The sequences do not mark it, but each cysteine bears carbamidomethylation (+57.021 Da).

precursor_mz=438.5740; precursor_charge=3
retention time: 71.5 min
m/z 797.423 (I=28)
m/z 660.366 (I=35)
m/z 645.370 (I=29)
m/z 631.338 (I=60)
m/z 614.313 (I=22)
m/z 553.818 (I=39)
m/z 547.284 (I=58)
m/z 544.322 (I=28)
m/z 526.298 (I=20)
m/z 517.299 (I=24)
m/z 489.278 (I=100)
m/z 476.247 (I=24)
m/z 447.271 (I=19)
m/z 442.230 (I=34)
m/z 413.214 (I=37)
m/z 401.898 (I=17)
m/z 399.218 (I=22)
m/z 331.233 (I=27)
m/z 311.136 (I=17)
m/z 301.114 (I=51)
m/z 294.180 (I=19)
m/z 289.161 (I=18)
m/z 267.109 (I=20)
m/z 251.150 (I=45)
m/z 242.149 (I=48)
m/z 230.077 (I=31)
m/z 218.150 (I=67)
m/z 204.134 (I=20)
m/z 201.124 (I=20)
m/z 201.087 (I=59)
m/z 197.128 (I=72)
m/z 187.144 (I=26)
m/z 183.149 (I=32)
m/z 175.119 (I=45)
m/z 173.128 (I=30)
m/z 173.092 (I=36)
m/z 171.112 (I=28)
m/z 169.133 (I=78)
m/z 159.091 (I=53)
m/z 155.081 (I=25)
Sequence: AEIQAGLNDAIAK, 99%
Modified residues: none; Calculated mass: 1312.6987 Da; Precursor error: +1.1 ppm; Protein match: ATP synthase subunit b (atpF, Q5LNH1); Location: 108-120; Taxon: Ruegeria pomeroyi; Residues whose order the peaks leave open: A1-E2, I3-Q4, A5-L7, D9-A10, A12-K13
Fragment annotation:
173.092 → a2
201.087 → b2
201.124 → y2-NH3
218.150 → y2
242.149 → AGL internal
301.114 → NDA internal
331.233 → y3
442.230 → b4
517.299 → y5
614.313 → y6-NH3
631.338 → y6
797.423 → b8

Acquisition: Organisms in this study: Alteromonas macleodii and Ruegeria pomeroyi DSS-3. The sample: strain: DSS-3; material: cells; medium: acetate. For digestion, trypsin was used. Instrument = Orbitrap Fusion.